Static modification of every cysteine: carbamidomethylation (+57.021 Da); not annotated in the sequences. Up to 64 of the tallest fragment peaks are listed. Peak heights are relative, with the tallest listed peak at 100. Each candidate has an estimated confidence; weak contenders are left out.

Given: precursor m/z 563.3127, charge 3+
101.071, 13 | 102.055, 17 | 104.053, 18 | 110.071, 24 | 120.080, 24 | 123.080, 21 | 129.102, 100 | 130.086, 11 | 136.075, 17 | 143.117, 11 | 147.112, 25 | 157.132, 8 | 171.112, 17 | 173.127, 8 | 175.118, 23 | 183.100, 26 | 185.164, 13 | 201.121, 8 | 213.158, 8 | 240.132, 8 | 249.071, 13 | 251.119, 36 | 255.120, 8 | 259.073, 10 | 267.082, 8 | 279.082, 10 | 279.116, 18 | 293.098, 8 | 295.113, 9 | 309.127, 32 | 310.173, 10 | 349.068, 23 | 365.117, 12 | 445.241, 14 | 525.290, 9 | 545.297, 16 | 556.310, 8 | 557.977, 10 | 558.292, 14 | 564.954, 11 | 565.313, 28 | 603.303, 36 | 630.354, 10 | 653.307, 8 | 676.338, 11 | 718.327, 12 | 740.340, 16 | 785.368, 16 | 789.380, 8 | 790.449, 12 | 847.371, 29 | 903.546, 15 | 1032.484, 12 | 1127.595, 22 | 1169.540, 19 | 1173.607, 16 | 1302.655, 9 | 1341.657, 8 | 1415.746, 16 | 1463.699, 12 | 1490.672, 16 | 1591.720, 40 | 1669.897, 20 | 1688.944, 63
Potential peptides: {"NGEKLQDLELKTATK": "60%"}
Ions assigned:
129.102,y1-H2O
565.313,y10-NH3++
147.112,y1
102.055,imm. E
785.368,b7
903.546,y8
101.071,imm. Q
130.086,y1-NH3
630.354,y11++

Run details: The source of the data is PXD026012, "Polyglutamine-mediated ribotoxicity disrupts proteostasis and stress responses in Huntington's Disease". The study's record names Homo sapiens and Mus musculus. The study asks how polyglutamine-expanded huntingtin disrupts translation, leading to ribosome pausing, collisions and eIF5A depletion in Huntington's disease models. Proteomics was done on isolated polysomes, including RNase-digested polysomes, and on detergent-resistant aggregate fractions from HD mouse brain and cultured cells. Experimental condition: method: HCD, Orbitrap MS/MS peak list (MaxQuant). The digestion used trypsin. Where isotope peaks gave a fragment's charge, it was converted to its singly charged m/z.